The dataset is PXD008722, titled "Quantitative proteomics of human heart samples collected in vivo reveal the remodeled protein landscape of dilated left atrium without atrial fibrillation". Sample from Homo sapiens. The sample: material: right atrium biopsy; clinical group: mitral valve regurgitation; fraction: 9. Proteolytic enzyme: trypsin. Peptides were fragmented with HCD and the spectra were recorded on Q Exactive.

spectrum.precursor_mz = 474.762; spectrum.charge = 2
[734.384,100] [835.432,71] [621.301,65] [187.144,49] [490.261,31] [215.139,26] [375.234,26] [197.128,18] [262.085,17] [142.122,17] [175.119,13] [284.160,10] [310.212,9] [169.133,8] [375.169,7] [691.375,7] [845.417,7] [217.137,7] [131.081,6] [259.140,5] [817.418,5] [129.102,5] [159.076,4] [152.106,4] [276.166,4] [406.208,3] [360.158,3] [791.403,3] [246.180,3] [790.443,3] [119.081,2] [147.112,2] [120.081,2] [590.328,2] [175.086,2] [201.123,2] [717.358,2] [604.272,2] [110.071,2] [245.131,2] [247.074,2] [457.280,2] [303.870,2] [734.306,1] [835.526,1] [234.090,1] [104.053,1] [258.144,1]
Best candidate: ITLMDVTR
Conf.: very strong
Modifications: none
Formula: C40H73N11O13S
Calculated monoisotopic mass: 947.5110 Da
Cleavages seen: 7 of 7
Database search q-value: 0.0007
Neutral mass: 947.509 Da
Residues the ladder does not order: none
Annotation:
y6	734.384
y7	835.432
y5	621.301
a2	187.144
y4	490.261
b2	215.139
y3	375.234
b2-H2O	197.128
y1	175.119
b3-H2O	310.212
int. LM-CO	217.137
y2-NH3	259.140
y7-H2O	817.418
y2	276.166
int. LMD	360.158
int. VT	201.123
y6-NH3	717.358
y5-NH3	604.272
int. LM	245.131
int. MD	247.074
imm(M)	104.053